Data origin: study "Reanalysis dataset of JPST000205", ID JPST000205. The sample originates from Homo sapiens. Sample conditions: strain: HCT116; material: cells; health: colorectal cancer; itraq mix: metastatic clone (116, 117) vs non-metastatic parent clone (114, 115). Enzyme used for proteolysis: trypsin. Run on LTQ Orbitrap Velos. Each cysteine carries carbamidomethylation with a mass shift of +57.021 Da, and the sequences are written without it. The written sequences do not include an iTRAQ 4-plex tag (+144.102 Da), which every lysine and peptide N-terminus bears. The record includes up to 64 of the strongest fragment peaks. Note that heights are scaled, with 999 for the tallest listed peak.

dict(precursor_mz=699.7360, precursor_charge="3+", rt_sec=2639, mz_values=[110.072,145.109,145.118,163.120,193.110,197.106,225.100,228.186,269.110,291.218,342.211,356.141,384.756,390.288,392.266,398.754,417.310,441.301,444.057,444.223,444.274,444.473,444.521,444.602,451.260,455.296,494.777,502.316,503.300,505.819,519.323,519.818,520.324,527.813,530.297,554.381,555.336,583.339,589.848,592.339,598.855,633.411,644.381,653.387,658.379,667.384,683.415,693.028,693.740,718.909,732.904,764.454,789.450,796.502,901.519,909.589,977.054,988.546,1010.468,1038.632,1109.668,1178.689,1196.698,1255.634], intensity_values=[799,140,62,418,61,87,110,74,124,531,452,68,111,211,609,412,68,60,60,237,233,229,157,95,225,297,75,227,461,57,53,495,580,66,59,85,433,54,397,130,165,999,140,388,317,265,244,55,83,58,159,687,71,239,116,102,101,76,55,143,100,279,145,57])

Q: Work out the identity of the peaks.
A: 110.072 = imm(H), 197.106 = int. SH-CO, 225.100 = int. SH, 269.110 = int. HM, 291.218 = y1+, 342.211 = b3++, 356.141 = int. SHM, 392.266 = y2+, 398.754 = b4++, 417.310 = b1+, 451.260 = y6++, 455.296 = b5++, 494.777 = y7++, 502.316 = y3-H2O+, 503.300 = y3-NH3+, 519.818 = b6++, 520.324 = y3+, 530.297 = y8++, 555.336 = b7++, 589.848 = b8-H2O++, 598.855 = b8++, 633.411 = y4+, 658.379 = b9-H2O++, 667.384 = b9++, 683.415 = b3+, 693.740 = precursor-H2O+++, 732.904 = b10++, 764.454 = y5+, 789.450 = b11++, 796.502 = b4+, 901.519 = y6+, 909.589 = b5+, 988.546 = y7+, 1038.632 = b6+, 1109.668 = b7+, 1178.689 = b8-H2O+, 1196.698 = b8+

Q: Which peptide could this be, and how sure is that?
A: KHEILEASHMIQTK, very high